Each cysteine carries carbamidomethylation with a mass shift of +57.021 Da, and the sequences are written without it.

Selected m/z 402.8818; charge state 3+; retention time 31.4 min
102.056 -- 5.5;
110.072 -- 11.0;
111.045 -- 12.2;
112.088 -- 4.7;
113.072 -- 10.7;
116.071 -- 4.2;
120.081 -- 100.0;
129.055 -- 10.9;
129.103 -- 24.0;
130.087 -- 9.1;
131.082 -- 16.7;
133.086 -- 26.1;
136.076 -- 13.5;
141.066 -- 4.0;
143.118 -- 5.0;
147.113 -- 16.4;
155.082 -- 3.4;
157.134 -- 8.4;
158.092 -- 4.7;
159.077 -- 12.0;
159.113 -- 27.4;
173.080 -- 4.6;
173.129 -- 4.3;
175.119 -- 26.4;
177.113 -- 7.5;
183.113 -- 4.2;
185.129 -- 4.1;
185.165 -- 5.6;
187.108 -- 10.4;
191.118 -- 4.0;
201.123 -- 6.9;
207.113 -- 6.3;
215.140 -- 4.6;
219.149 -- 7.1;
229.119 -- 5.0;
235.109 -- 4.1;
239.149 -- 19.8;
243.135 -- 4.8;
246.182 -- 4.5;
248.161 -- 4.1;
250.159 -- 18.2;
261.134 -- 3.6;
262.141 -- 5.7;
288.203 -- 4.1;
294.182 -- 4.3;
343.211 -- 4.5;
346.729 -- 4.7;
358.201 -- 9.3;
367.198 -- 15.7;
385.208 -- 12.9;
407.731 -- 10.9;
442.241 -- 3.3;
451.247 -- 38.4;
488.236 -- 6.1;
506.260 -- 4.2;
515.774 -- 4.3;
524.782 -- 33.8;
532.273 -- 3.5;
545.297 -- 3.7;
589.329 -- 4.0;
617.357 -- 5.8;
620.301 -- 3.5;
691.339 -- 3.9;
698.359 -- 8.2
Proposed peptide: GTFSVTDRPAR
Estimated probability: 0.99
PTMs: none
Elemental formula: C51H83N17O17
Theoretical neutral mass: 1205.6153 Da
Error: +6.9 ppm
Explained intensity: 53%
Bonds covered: 7 of 10
Observed mass: 1205.624 Da
Termini: one end was not made by the enzyme
Order not fixed by the main ion series: G1-T2, T6-D7, P9-A10
Peaks accounted for: 112.088 imm(R-NH3), 120.081 imm(F), 131.082 a2, 141.066 b2-H2O, 158.092 y1-NH3, 159.077 b2, 159.113 int. SV-CO, 173.129 int. VT-CO, 175.119 y1, 183.113 int. VT-H2O, 187.108 int. SV, 201.123 int. VT, 207.113 int. FS-CO, 235.109 int. FS, 250.159 y4 2+, 343.211 y3, 358.201 y6 2+, 407.731 y7 2+, 442.241 y8-H2O 2+, 451.247 y8 2+, 515.774 y9-H2O 2+, 524.782 y9 2+, 698.359 y6-NH3

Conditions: Protease used: trypsin. Instrument and fragmentation method: Q Exactive, HCD.